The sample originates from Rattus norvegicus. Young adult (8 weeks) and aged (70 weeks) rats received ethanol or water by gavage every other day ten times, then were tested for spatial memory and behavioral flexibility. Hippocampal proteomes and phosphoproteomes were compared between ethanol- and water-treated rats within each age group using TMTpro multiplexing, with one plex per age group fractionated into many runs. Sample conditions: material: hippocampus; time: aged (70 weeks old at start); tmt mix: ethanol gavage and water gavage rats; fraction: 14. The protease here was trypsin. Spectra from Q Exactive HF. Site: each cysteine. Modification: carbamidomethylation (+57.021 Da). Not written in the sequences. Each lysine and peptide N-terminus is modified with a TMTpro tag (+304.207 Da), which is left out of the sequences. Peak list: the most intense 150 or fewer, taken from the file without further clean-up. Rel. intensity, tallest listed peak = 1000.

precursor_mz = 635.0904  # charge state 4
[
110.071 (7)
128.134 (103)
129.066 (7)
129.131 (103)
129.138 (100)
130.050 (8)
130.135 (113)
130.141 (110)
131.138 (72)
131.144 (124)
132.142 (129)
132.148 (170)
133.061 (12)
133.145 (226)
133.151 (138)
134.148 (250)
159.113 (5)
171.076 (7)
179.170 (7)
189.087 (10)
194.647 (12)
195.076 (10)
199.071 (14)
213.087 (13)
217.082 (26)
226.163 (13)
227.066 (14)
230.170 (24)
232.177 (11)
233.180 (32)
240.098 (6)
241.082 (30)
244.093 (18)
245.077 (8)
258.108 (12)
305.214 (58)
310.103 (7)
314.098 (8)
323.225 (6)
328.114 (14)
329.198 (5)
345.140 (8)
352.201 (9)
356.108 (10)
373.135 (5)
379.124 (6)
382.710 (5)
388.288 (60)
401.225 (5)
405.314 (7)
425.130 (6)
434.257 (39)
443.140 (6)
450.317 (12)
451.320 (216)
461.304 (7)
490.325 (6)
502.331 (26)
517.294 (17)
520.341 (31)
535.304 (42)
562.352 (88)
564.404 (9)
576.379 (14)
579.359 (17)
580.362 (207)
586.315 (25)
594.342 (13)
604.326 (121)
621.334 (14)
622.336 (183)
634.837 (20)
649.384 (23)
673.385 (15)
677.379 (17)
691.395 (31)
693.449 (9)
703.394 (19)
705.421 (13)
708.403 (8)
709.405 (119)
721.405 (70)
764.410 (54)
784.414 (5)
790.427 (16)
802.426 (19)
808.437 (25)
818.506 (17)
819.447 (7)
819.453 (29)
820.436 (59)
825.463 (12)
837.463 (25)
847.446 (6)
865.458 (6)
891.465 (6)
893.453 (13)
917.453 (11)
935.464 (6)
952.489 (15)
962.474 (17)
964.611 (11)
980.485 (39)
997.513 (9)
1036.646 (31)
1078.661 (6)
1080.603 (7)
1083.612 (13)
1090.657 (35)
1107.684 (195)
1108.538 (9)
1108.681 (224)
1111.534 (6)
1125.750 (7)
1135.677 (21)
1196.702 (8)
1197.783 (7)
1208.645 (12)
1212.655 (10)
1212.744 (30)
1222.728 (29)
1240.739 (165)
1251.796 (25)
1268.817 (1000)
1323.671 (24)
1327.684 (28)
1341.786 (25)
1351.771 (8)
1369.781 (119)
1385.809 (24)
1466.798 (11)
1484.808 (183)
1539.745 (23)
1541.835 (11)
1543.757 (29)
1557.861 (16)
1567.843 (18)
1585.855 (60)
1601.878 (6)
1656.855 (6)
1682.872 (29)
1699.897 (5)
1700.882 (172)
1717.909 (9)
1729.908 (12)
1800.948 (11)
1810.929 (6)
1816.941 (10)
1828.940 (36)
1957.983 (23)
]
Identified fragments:
mz,ion
128.134,reporter ion
129.131,reporter ion
129.138,reporter ion
130.135,reporter ion
130.141,reporter ion
131.138,reporter ion
131.144,reporter ion
132.142,reporter ion
132.148,reporter ion
133.145,reporter ion
133.151,reporter ion
134.148,reporter ion
171.076,internal TS-H2O
189.087,internal TS
199.071,internal DT-H2O
217.082,internal DT
226.163,y1++
227.066,internal ED-H2O
240.098,internal QE-H2O
244.093,internal DQ
245.077,internal ED
258.108,internal QE
305.214,intact tag
345.140,internal TDQ
373.135,internal DQE
434.257,b1
451.320,y1
502.331,internal SK-H2O
517.294,b2-H2O
520.341,internal SK
535.304,b2
562.352,y2-H2O
580.362,y2
594.342,a3
604.326,b3-H2O
622.336,b3
649.384,internal SKE
677.379,internal KED
691.395,y3-H2O
703.394,b4-H2O
709.405,y3
721.405,b4
764.410,internal SKED
790.427,b5-H2O
808.437,b5
819.453,y4-H2O
820.436,y4-NH3
837.463,y4
865.458,y9++
935.464,y5-NH3
952.489,y5
1212.744,a6
1222.728,b6-H2O
1240.739,b6
1341.786,a7
1351.771,b7-H2O
1369.781,b7
1466.798,b8-H2O
1484.808,b8
1557.861,a9
1567.843,b9-H2O
1585.855,b9
1682.872,b10-H2O
1700.882,b10
1729.908,y9
1800.948,a11
1810.929,b11-H2O
1816.941,y10
1828.940,b11
1957.983,b12
Match: ETSVSKEDTDQEEK (near certain)
Formula: C88[13C]21H180N20[15N]6O41 | Monoisotopic mass: 2536.3326 Da | Explained intensity: 64% | Bond coverage: 13 of 13 | Taxon: Rattus norvegicus | Order not fixed by the main ion series: none